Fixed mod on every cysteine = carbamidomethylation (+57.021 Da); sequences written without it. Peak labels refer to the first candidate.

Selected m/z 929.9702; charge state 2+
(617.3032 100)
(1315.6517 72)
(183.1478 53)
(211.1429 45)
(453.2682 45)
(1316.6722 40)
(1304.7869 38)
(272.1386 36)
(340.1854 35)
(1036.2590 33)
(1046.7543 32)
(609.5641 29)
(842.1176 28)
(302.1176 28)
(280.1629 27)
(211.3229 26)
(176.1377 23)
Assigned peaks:
y_5	617.3032
b_2	211.1429
b_3	340.1854
b_4	453.2682
a_2	183.1478
Proposed sequence: (+26)-ALELM(ox)VQSNTLPCNVK (confidence 0.40)
Precursor neutral mass: 1857.926 Da

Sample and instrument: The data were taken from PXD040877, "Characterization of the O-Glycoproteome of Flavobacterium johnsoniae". organism=Flavobacterium johnsoniae UW101. Sample conditions: strain: UW101; material: soluble fraction; extract: SDS-PAGE gel bands, trypsin digest. Protease: trypsin. The peptides were measured on Orbitrap Fusion Lumos.